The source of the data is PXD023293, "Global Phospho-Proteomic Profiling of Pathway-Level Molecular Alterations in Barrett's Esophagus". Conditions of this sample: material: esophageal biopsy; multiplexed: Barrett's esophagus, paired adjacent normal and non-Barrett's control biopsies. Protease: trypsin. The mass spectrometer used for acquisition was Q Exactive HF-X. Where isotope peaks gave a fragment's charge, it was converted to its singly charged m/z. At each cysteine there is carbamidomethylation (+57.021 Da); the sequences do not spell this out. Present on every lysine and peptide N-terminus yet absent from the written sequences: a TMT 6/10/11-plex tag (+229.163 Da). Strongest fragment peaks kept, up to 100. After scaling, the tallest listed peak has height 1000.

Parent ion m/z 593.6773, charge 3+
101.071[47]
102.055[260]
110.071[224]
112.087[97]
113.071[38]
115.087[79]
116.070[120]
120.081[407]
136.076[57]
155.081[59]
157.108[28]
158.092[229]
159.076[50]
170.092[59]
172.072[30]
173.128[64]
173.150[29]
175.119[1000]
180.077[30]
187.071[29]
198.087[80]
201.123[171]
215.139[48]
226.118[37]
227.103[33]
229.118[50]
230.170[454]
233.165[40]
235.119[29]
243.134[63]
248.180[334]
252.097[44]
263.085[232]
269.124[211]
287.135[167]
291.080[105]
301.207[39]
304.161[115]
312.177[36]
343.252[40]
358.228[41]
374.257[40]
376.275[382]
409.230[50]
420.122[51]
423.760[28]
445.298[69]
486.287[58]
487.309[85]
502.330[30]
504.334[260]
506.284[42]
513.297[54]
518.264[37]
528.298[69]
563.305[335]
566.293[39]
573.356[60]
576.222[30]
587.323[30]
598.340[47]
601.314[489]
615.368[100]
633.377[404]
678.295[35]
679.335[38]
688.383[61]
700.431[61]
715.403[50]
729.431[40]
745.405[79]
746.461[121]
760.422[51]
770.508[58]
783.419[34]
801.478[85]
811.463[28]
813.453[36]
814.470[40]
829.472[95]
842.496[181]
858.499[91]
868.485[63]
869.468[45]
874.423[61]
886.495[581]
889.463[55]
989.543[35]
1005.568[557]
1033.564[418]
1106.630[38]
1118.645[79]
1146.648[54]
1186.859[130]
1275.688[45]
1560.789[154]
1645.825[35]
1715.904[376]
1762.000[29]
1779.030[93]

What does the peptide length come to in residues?
Residue count: 12.

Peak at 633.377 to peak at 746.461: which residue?
The interval measures 113.084 and matches leucine or isoleucine (L/I), residue mass 113.084.

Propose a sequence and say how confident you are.
#1 RGSPTTGFIEQK [99%]

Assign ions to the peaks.
376.28 (y1); 504.33 (y2); 633.38 (y3); 746.46 (y4); 829.47 (b6); 886.50 (b7); 1033.56 (b8); 1146.65 (b9); 1275.69 (b10); 487.31 (y2-NH3); 615.37 (y3-H2O); 729.43 (y4-NH3); 513.30 (b3-NH3); 811.46 (b6-H2O); 868.49 (b7-H2O); 869.47 (b7-NH3); 502.33 (a3); 801.48 (a6); 858.50 (a7); 1005.57 (a8); 1118.65 (a9); 518.26 (internal-FIEQ); 101.07 (imm(Q)); 102.06 (imm(E)); 112.09 (imm(R-NH3)); 120.08 (imm(F)); 230.17 (whole tag)

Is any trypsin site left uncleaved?
The chain stayed uncut after R1, which makes 1.

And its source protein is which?
Protein FAM83H (FAM83H, Q6ZRV2), residues 890 to 901.

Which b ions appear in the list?
b6, b7, b8, b9 and b10.

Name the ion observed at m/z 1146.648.
m/z: 1146.648 | Ion: b9 | Description: the first 9 residues (RGSPTTGFI), charge 1+